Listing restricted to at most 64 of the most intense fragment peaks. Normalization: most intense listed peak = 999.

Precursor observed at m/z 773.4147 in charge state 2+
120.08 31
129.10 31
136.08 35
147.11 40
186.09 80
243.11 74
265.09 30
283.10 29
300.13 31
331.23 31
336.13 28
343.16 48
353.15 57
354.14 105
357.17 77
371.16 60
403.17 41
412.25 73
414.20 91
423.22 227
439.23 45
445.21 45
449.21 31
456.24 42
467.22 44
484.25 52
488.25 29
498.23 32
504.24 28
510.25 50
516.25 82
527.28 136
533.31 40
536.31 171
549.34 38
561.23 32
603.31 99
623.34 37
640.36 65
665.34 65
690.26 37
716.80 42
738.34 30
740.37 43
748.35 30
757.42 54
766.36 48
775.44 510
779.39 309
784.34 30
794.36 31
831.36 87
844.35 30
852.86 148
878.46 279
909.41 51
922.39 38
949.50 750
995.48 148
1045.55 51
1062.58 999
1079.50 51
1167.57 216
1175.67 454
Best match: ANGQILAVNEIFEK
Probability: 0.99
Next best: nothing close
PTMs: none | Molecular formula: C69H112N18O22 | Monoisotopic mass: 1544.8199 Da | Mass error: -3.2 ppm | Matched intensity: 62% | Backbone bonds with an ion: 11 of 13 | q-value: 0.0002 | Source protein: 60S ribosomal protein L18a (PPAR00522_LOCUS14045, A0A7S0YJ75) | Position in protein: 59-72 | Observed mass: 1544.815 Da | Order not fixed by the main ion series: A1-N2, F12-E13
Assigned peaks: 120.08 is immonium F; 129.10 is y1-H2O; 147.11 is y1; 186.09 is b2; 243.11 is b3; 300.13 is internal-NGQ; 343.16 is internal-VNE; 353.15 is b4-H2O; 354.14 is b4-NH3; 357.17 is internal-NEI; 371.16 is b4; 412.25 is internal-GQIL; 414.20 is internal-AVNE; 423.22 is y3; 456.24 is internal-VNEI; 467.22 is b5-NH3; 484.25 is b5; 504.24 is internal-NEIF; 536.31 is y4; 665.34 is y5; 779.39 is y6; 878.46 is y7; 949.50 is y8; 1045.55 is y9-NH3; 1062.58 is y9; 1175.67 is y10

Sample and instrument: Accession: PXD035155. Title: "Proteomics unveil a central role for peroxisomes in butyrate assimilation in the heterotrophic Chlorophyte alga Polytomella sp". The sample under study is from Polytomella sp. SAG 198.80. The sample: strain: SAG 198.80; material: cells; medium: HBP medium with butyrate (1 gC/L); time: exponential growth phase. The proteins were cleaved with trypsin. Data were collected on Q Exactive HF.